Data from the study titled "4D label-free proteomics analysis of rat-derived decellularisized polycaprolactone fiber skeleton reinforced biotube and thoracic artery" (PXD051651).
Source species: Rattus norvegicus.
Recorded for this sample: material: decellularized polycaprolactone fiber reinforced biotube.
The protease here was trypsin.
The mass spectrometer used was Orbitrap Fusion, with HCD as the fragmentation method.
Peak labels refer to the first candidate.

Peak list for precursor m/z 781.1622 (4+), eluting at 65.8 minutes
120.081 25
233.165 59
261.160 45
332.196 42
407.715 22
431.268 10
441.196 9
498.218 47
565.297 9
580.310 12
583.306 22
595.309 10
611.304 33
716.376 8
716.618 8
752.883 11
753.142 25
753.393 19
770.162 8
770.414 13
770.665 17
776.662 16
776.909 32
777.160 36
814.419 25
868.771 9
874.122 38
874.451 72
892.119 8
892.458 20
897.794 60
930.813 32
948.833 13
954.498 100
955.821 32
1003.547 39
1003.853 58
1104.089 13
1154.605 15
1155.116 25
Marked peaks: {"580.310": "y4", "814.419": "y6", "407.715": "y6++", "874.122": "y22+++", "897.794": "y23+++", "930.813": "y24+++", "954.498": "y25+++", "261.160": "b2", "332.196": "b3", "431.268": "b4", "1104.089": "b20++", "1154.605": "b21++", "233.165": "a2", "776.662": "prec-H2O++++", "776.909": "prec-NH3++++", "120.081": "F immonium", "777.160": "prec-NH3++++ 13C", "874.451": "y22+++ 13C", "1155.116": "b21++ 13C"}
Possible sequences: {"LFAVAPNRNLNEQGLRDIANTPHELYR": "fairly high"}
Mods: none; Error: -0.6 ppm; Bonds covered: 7 of 26; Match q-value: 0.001; Source protein: Collagen alpha-2(VI) chain (Col6a2, A6JKC0); Location: 195-221; Organism: Rattus norvegicus; Precursor neutral mass: 3120.620 Da; Order not shown by the fragments: L1-F2, P6-N20, P22-H23, E24-R27